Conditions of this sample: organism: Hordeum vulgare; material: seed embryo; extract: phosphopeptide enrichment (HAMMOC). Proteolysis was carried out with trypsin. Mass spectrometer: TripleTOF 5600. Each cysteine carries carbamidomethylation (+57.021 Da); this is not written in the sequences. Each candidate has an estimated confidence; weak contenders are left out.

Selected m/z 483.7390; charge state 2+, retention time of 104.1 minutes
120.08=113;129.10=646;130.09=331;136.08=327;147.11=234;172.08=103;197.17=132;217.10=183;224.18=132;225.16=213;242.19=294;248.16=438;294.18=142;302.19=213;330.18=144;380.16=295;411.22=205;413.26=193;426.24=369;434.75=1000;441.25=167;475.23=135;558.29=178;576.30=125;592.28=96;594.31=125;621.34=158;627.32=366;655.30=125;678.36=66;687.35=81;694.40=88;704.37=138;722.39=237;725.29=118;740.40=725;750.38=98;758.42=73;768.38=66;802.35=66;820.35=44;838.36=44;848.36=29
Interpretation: KLS(ph)FYTK (50%); or KIS(ph)FYTK (50%)
The I/L forms fit the peaks equally well.
Precursor neutral mass: 965.463 Da
Labelled peaks, taking the likeliest candidate:
ion	m/z
imm. F	120.08
y1-H2O	129.10
y1-NH3	130.09
imm. Y	136.08
y1	147.11
b2-H2O	224.18
b2-NH3	225.16
b2	242.19
y2	248.16
y3	411.22
parent-H3PO4++	434.75
parent-NH3++	475.23
y4	558.29
b5-H3PO4	621.34
y5-H3PO4	627.32
b6-H3PO4	722.39
y5	725.29
y6-H3PO4	740.40
b6-H2O	802.35
b6	820.35
y6	838.36